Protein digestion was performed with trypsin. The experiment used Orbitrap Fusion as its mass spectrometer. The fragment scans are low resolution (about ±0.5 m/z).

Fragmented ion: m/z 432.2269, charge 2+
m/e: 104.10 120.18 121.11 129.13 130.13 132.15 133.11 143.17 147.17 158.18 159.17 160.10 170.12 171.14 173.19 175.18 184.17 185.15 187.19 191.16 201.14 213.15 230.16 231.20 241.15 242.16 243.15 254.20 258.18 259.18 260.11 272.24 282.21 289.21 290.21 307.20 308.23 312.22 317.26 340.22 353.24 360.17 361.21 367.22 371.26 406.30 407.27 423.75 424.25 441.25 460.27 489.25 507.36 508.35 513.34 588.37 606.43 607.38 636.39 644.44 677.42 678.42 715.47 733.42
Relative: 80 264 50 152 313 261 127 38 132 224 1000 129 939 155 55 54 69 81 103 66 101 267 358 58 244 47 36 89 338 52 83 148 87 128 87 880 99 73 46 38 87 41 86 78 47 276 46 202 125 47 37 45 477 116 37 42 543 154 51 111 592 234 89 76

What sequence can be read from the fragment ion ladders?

Precursor: m/z 432.2269; charge: 2+; neutral mass: 862.439 Da.

The y ions, taken from the C-terminus, build up from water plus a proton (19.018):
y1 147.17: +128.15 = K/Q
y2 307.20: +160.03 = C(+57.02)
y3 406.30: +99.10 = V
y4 507.36: +101.06 = T
y5 606.43: +99.07 = V
y6 677.42: +70.99 = A
Final y -> MH+: 186.03 = W

For the matched peptide, WAVTVC(cam)K, the calculated mass is 862.437 Da. Telling K from Q takes more than these masses.

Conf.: very strong
Marked peaks:
  147.17 y1
  307.20 y2
  406.30 y3
  507.36 y4
  254.20 y4++
  606.43 y5
  677.42 y6
  258.18 b2
  129.13 y1-H2O
  130.13 y1-NH3
  289.21 y2-H2O
  489.25 y4-H2O
  588.37 y5-H2O
  340.22 b3-NH3
  230.16 a2
  407.27 y3 isotope
  508.35 y4 isotope
  607.38 y5 isotope
  678.42 y6 isotope